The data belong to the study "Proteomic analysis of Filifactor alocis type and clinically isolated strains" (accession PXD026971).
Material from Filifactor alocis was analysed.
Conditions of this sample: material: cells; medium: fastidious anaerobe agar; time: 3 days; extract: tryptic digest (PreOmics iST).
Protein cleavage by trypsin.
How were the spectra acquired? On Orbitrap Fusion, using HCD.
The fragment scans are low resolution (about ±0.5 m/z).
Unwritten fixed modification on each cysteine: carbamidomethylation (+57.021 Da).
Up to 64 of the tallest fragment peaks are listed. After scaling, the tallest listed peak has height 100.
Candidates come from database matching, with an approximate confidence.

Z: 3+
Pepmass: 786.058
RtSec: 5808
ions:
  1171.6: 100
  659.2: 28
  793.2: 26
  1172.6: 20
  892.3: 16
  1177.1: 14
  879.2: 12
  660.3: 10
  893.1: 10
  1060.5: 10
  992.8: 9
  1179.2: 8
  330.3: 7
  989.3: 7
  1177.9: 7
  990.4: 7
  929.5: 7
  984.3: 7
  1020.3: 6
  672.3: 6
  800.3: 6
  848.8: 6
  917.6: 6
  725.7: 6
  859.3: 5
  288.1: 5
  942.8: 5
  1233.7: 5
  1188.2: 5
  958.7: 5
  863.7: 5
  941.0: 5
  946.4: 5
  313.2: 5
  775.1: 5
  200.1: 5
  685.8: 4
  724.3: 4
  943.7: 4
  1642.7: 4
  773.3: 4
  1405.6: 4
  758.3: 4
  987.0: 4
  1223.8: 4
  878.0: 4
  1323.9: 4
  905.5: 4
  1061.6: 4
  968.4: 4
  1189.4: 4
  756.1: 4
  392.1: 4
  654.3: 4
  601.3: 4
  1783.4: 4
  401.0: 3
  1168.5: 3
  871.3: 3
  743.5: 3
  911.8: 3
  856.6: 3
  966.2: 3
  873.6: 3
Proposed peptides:
1. DGDIEAAAQIIAQNSSLPAVCGR - confident, 99%
PTMs: only the fixed ones
Elemental formula: C97H162N30O36S
Bond coverage: 13 of 22
Source protein: Glutamate synthase (NADPH), homotetrameric (gltA, D6GR40)
Position in protein: 68-90
Ions assigned: b3 288.1, y3 392.1, b4 401.0, b6 601.3, y6 659.2, y6 13C 660.3, b7 672.3, b16^2 793.2, y8 859.3, b9 871.3, y9 946.4, b10 984.3, y10 1060.5, y10 13C 1061.6, b12 1168.5, y11-NH3 1171.6, y11-NH3 13C 1172.6